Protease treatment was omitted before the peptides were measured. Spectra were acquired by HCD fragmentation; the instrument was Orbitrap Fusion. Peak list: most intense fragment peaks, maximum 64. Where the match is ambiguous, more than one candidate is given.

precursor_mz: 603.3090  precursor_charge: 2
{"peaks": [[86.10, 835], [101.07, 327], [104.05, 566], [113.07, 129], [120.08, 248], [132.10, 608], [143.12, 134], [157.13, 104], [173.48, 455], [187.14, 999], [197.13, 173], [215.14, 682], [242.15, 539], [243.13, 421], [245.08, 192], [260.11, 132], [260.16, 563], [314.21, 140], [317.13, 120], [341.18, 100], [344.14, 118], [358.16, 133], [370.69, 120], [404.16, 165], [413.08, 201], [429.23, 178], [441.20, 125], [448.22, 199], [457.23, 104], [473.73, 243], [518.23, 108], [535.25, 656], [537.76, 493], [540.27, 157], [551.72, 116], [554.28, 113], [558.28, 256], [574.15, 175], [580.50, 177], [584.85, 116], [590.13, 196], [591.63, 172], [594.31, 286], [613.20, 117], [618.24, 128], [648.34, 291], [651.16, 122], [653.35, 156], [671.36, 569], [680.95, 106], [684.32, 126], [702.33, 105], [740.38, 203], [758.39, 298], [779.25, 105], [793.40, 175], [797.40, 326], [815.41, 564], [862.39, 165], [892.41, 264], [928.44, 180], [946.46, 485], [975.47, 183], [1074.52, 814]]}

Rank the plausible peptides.
TLVDELSGMQL (0.99)

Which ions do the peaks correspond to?
imm L/I 86.10, imm Q 101.07, imm M 104.05, y1 132.10, a2 187.14, b2-H2O 197.13, b2 215.14, y2-H2O 242.15, y2-NH3 243.13, internal DE 245.08, internal MQ 260.11, y2 260.16, b3 314.21, internal GMQ 317.13, internal VDE 344.14, internal DEL 358.16, internal SGMQ 404.16, b4 429.23, y4 448.22, internal LVDE 457.23, y5-NH3 518.23, y5 535.25, b5-H2O 540.27, b5 558.28, prec-H2O^2 594.31, y6 648.34, b6-H2O 653.35, b6 671.36, b7-H2O 740.38, b7 758.39, b8-H2O 797.40, b8 815.41, y8 892.41, b9-H2O 928.44, b9 946.46, b10 1074.52

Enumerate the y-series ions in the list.
y1, y2, y4, y5, y6 and y8.

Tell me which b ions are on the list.
b2, b3, b4, b5, b6, b7, b8, b9 and b10.